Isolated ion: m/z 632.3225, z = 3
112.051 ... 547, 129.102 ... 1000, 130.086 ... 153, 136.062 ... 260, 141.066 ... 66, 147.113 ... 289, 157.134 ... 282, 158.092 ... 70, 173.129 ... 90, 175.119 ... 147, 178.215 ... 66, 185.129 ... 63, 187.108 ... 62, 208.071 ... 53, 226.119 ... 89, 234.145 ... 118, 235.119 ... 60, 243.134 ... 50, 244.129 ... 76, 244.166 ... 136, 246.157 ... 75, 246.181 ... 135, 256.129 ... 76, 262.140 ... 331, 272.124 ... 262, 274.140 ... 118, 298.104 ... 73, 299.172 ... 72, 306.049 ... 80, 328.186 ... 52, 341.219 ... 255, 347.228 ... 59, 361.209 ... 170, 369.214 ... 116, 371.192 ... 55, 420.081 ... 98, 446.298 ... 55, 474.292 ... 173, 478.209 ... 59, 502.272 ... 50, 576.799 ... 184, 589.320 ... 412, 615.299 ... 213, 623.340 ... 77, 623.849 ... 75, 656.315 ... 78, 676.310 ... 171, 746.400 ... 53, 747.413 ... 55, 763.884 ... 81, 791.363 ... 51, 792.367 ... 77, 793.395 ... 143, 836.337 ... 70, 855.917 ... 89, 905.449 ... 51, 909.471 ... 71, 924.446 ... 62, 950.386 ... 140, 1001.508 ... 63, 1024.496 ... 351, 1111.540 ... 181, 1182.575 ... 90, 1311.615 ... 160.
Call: no peptide assigned
Observed mass: 1893.946 Da

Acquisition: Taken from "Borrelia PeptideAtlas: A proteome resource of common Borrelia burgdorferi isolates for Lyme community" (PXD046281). The analysed material came from Borreliella burgdorferi. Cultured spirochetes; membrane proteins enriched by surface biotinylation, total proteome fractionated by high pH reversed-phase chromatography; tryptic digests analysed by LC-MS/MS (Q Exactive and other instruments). The sample: run type: fraction series; strain: B31-5A4; extract: total proteome, high pH reversed-phase fractionation; fraction: fraction 2.